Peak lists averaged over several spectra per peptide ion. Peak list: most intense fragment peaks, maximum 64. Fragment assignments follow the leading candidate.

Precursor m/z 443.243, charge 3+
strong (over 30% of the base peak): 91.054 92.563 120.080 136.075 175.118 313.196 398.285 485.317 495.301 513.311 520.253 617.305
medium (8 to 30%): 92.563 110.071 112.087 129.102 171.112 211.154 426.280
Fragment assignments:
y1+ +R: 175.118
y4+ +CLE: 520.253
y5+ +P: 617.305
b3+ +RVG: 313.196
b4+ +L: 426.280
b5+ +S: 513.311
b2-NH3++: 120.080
b5-H2O+: 495.301
a4+: 398.285
a5+: 485.317
internal-GL: 171.112
imm(R-NH3): 112.087
Rank 1: RVGLSPTPCLER, 99%
PTMs: none
Intensity explained: 69%
Cleavages seen: 6 of 11
Stretches of unproven order: R1-G3, P6-T7, C9-E11

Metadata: Sample from Escherichia coli. MS2 fragmentation method: HCD.